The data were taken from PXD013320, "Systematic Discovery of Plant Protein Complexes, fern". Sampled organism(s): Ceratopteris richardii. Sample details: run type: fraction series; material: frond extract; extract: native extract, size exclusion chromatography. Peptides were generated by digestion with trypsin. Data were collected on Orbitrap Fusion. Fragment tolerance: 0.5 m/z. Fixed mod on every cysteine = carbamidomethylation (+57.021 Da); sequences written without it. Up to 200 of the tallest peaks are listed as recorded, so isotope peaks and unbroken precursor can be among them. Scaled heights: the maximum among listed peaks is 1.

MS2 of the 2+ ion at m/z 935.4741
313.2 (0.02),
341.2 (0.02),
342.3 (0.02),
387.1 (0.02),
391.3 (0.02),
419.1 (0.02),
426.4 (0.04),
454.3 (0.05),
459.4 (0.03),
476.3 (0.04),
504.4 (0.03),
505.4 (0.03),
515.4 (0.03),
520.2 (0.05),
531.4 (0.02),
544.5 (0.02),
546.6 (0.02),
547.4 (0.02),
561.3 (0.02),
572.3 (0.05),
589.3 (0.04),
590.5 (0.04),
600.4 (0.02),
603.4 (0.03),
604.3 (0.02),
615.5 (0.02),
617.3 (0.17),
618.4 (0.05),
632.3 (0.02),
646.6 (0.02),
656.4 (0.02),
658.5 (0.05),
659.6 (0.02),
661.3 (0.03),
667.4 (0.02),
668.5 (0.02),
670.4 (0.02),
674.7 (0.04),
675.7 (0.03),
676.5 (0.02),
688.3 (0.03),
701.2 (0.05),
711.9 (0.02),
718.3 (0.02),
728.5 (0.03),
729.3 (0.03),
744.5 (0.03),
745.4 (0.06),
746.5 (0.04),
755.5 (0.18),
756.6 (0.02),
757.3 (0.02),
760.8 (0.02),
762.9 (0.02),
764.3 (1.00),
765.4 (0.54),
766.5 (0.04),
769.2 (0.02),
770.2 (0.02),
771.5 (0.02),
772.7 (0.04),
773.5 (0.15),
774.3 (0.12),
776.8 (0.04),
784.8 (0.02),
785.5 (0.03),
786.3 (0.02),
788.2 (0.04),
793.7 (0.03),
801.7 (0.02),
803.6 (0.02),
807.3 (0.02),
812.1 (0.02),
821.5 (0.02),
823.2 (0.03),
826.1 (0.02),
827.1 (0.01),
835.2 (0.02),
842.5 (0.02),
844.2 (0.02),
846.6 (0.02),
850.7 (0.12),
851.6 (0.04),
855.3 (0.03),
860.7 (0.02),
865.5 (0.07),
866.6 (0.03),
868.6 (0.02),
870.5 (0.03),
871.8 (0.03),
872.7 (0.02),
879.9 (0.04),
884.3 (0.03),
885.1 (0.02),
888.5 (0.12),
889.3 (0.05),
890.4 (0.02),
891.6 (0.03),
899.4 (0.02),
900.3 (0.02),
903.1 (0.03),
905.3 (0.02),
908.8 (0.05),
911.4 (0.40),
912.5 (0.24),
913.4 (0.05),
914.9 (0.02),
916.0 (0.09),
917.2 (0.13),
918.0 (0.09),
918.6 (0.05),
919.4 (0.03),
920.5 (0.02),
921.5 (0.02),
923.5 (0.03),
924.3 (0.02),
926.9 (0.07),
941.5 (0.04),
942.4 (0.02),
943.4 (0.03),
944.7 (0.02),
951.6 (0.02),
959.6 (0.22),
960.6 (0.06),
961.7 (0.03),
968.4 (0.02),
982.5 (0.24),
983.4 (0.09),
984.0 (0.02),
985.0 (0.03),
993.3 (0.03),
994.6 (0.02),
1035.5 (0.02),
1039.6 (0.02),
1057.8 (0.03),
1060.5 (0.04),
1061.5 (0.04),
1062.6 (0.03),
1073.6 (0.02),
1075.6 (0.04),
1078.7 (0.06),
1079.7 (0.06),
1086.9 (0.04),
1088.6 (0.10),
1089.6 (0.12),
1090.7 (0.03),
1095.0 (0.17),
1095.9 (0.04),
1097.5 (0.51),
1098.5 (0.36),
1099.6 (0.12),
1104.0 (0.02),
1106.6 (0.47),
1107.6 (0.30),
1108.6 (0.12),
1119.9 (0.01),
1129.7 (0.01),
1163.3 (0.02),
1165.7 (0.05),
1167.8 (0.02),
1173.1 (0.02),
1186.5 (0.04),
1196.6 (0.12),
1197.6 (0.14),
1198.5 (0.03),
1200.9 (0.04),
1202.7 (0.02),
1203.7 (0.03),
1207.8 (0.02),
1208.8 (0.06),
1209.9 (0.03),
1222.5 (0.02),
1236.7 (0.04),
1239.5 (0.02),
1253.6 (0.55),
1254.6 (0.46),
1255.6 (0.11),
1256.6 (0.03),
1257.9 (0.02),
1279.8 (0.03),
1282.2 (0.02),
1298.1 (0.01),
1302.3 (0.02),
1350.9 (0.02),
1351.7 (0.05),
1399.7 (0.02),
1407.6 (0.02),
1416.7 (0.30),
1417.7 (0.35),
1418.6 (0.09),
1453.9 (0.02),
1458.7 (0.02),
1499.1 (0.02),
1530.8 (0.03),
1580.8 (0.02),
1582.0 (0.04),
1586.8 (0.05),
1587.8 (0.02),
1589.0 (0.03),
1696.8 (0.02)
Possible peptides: {"GLIGLYGVDAFPFTEDR": "99%"}
PTMs: none; Elemental formula: C87H128N20O26; Calculated mass: 1868.9309 Da; Mass error: +1.5 ppm; Backbone bonds with an ion: 11 of 16; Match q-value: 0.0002; Source protein: protein-disulfide reductase (KP509_32G016200, A0A8T2QR32); Protein's organism: Ceratopteris richardii; Observed mass: 1868.934 Da; Order not shown by the fragments: G1-L2, G4-L5, T14-R17
Fragment assignments:
m/z 764.3: y6
m/z 1253.6: y11
m/z 765.4: y6 M+1
m/z 1097.5: y9
m/z 1106.6: b11
m/z 1254.6: y11 M+1
m/z 911.4: y7
m/z 1098.5: y9 M+1
m/z 1107.6: b11 M+1
m/z 1416.7: y12
m/z 982.5: y8
m/z 912.5: y7 M+1
m/z 959.6: b10
m/z 755.5: b8-H2O
m/z 617.3: b6
m/z 773.5: b8
m/z 1196.6: y10
m/z 888.5: b9
m/z 850.7: y15++
m/z 1089.6: b11-NH3
m/z 1088.6: b11-H2O
m/z 983.4: y8 M+1
m/z 960.6: b10 M+1
m/z 454.3: b5
m/z 1586.8: y14
m/z 618.4: b6 M+1
m/z 889.3: b9 M+1
m/z 520.2: y4
m/z 941.5: b10-H2O
m/z 1090.7: b11-NH3 M+1
m/z 870.5: b9-H2O
m/z 1203.7: b12
m/z 313.2: a4
m/z 667.4: y5
m/z 756.6: b8-H2O M+1
m/z 656.4: b7-H2O
m/z 1587.8: y14 M+1
m/z 942.4: b10-H2O M+1